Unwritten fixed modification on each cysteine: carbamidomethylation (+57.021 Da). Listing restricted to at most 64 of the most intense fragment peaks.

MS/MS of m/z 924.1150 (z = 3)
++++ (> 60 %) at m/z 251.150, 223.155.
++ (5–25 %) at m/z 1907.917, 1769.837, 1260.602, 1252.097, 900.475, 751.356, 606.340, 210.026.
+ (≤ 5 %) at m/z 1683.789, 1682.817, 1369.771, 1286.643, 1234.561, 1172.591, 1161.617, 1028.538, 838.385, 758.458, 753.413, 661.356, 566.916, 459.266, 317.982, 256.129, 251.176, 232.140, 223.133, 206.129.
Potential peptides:
1. HLPGTVGMAHSGPNQNGSQFFFNLGR [90%]
Calculated monoisotopic mass: 2769.3194 Da
Bonds covered: 11 of 25
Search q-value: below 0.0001
From protein: Peptidyl-prolyl cis-trans isomerase (LtaPh_2214200, A0A640KGD5)
Protein positions: 123-148
Protein's organism: Leishmania tarentolae
Observed mass: 2769.323 Da
Residues the ladder does not order: H1-L2, P3-H10, G12-Q15, G17-S18, N23-L24, G25-R26
Fragment ions: y2 +GR 232.140, y4 +NL 459.266, y5 +F 606.340, y6 +F 753.413, y7 +F 900.475, y8 +Q 1028.538, y10 +GS 1172.591, y11 +N 1286.643, y15 1682.817, y16 +S 1769.837, y24++ 1260.602, b2 +HL 251.150, y24-NH3++ 1252.097, a2 223.155, internal PGT 256.129

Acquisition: The study's record names Leishmania tarentolae and Trypanosoma cruzi cruzi. The digesting enzyme was trypsin. Instrument: Q Exactive; fragmentation: HCD.